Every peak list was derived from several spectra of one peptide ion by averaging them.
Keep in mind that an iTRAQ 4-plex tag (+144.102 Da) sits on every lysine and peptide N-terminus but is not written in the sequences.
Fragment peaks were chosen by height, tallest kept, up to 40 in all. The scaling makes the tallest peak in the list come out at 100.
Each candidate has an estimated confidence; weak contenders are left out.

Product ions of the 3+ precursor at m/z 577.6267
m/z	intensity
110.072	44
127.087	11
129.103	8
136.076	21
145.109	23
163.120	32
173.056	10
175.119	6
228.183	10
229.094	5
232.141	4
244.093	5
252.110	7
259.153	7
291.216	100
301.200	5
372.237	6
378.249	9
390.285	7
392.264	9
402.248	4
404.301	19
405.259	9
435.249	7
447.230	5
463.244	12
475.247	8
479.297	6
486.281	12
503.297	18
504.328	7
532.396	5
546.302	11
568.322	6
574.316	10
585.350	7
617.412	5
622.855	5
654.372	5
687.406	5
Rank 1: STNVLM[Oxidation]TNM[Oxidation]NASK [secure, 99%]
Theoretical neutral mass: 1729.8582 Da
Cleavages seen: 5 of 12
Order not fixed by the main ion series: T2-N3, L5-A11
Peak assignments:
m/z 145.109: tag ion
m/z 232.141: b1+
m/z 291.216: y1+
m/z 378.249: y2+
m/z 447.230: b3+
m/z 546.302: b4+

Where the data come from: The sample originates from Plasmodium falciparum. Fragmented using HCD.